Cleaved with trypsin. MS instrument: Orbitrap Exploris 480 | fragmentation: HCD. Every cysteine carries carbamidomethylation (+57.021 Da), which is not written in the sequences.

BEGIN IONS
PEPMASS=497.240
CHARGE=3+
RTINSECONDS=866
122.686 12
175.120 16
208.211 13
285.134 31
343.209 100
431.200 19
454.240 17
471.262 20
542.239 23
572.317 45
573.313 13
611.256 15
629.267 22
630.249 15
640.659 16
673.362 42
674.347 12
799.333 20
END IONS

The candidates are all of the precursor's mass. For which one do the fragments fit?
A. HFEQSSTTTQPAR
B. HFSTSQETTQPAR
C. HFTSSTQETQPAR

Choice A, HFEQSSTTTQPAR. In terms of matched b and y ions, the counts are 8 for A, 6 for B and 5 for C.

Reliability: 0.99
Fragment assignments: 175.120 = y1 | 285.134 = b2 | 343.209 = y3 | 454.240 = y4-NH3 | 471.262 = y4 | 542.239 = b4 | 572.317 = y5 | 611.256 = b5-H2O | 629.267 = b5 | 673.362 = y6 | 799.333 = b7-H2O